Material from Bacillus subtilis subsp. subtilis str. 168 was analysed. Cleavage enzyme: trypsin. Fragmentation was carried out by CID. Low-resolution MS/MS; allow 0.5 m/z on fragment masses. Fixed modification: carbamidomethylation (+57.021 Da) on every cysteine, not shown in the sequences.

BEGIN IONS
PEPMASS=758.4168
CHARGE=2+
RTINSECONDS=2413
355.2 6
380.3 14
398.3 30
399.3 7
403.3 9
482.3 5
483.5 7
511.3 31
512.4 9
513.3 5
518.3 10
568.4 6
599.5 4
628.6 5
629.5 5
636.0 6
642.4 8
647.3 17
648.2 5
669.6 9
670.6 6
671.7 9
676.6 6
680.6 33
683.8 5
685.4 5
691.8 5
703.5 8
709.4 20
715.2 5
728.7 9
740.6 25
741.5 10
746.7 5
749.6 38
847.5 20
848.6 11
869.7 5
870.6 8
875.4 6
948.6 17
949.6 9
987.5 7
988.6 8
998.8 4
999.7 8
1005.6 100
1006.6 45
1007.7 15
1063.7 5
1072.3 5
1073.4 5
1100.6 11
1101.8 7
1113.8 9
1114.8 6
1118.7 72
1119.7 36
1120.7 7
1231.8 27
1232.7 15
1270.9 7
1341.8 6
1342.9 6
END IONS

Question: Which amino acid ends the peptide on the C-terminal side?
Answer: Arginine (R).

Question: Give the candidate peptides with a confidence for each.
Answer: GVKILGTSLEDLDR 99%

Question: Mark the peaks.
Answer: 380.3 b4-18; 398.3 b4; 399.3 b4 iso1; 403.3 y3; 483.5 a5; 511.3 b5; 512.4 b5 iso1; 518.3 y4; 568.4 b6; 647.3 y5; 648.2 y5 iso1; 669.6 b7; 671.7 b13^2 or y12-18^2; 680.6 y12^2; 728.7 a8; 749.6 p-18^2; 847.5 y7; 848.6 y7 iso1; 869.7 b9; 948.6 y8; 949.6 y8 iso1; 987.5 y9-18; 988.6 y9-17; 998.8 b10; 1005.6 y9; 1006.6 y9 iso1; 1100.6 y10-18; 1113.8 b11; 1114.8 b11 iso1; 1118.7 y10; 1119.7 y10 iso1; 1231.8 y11; 1232.7 y11 iso1

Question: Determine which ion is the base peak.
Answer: The ion y9 accounts for m/z 1005.6: the last 9 residues (GTSLEDLDR), charge 1+.

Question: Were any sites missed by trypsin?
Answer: Cleavage was missed after K3, for a total of 1.

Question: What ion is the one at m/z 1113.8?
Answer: m/z: 1113.8 | Ion: b11 | Description: the first 11 residues (GVKILGTSLED), charge 1+

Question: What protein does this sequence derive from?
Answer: Carbamoyl phosphate synthase pyrimidine-specific large chain (pyrAB, P25994), residues 650 to 663.